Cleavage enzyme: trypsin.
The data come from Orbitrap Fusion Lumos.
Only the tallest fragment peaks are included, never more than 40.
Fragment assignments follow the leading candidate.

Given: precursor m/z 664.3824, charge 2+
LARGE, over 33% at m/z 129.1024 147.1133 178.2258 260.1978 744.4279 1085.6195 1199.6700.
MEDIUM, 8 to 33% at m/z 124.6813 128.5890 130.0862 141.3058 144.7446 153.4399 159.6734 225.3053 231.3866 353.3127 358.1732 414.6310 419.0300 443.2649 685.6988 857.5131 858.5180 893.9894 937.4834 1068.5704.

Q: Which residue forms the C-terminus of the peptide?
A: Lysine [K].

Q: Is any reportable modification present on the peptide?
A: None to report.

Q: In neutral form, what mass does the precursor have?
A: The expression (m/z − 1.00728) × 2 evaluates to 1326.750 Da.

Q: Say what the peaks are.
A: y1 (147.1133), y2 (260.1978), y6 (744.4279), y7 (857.5131), y9 (1085.6195), y10 (1199.6700), b3 (358.1732), b9 (1068.5704), y1-H2O (129.1024), y1-NH3 (130.0862)

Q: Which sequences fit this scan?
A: KNDIIQNLEIK (near certain, 99%)

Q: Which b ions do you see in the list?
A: b3 and b9.